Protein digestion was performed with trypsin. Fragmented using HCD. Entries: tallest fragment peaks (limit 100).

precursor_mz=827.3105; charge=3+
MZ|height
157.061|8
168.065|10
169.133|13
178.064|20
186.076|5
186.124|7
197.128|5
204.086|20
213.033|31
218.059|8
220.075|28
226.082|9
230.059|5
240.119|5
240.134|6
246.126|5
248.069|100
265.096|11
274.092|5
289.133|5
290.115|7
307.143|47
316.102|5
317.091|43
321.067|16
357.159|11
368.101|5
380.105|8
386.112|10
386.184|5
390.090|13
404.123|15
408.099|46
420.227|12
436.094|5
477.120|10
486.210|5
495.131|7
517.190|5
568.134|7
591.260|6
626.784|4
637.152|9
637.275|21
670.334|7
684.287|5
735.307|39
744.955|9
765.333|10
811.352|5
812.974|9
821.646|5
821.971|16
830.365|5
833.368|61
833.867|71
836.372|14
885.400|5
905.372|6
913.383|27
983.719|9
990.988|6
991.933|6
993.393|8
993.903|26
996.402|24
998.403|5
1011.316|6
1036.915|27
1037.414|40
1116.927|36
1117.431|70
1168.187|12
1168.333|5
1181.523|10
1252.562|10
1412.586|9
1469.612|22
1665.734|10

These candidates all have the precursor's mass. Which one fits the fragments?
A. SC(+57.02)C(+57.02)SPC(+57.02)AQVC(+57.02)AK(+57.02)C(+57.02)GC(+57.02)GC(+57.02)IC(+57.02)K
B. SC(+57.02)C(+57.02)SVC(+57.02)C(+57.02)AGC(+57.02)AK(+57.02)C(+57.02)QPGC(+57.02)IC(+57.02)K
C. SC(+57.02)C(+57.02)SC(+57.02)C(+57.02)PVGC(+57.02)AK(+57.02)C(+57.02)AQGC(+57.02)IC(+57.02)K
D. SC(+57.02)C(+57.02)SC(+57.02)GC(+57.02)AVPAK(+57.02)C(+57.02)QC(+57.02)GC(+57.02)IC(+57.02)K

C fits best. Compare the matched b and y ions: 9 for A, 9 for B, 23 for C and 10 for D.

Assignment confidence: 90%
Peak identities: 307.143 [y2+] | 420.227 [y3+] | 637.275 [y5+] | 765.333 [y6+] | 836.372 [y7+] | 996.402 [y8+] | 1181.523 [y9+] | 591.260 [y9++] | 1252.562 [y10+] | 626.784 [y10++] | 1412.586 [y11+] | 1469.612 [y12+] | 735.307 [y12++] | 1665.734 [y14+] | 833.368 [y14++] | 913.383 [y15++] | 993.393 [y16++] | 1036.915 [y17++] | 1116.927 [y18++] | 744.955 [y18+++] | 248.069 [b2+] | 408.099 [b3+] | 495.131 [b4+] | 1011.316 [b8+] | 289.133 [y2-H2O+] | 290.115 [y2-NH3+] | 230.059 [b2-H2O+] | 390.090 [b3-H2O+] | 477.120 [b4-H2O+] | 637.152 [b5-H2O+] | 220.075 [a2+] | 380.105 [a3+] | 169.133 [int(PV-CO)] | 197.128 [int(PV)] | 218.059 [int(GC(+57.02))] | 321.067 [int(C(+57.02)C(+57.02))] | 357.159 [int(C(+57.02)PV)] | 517.190 [int(C(+57.02)C(+57.02)PV)] | 568.134 [int(C(+57.02)C(+57.02)SC(+57.02))] | 670.334 [int(PVGC(+57.02)AK(+57.02))] | 833.867 [y14++ isotope] | 1037.414 [y17++ isotope] | 1117.431 [y18++ isotope]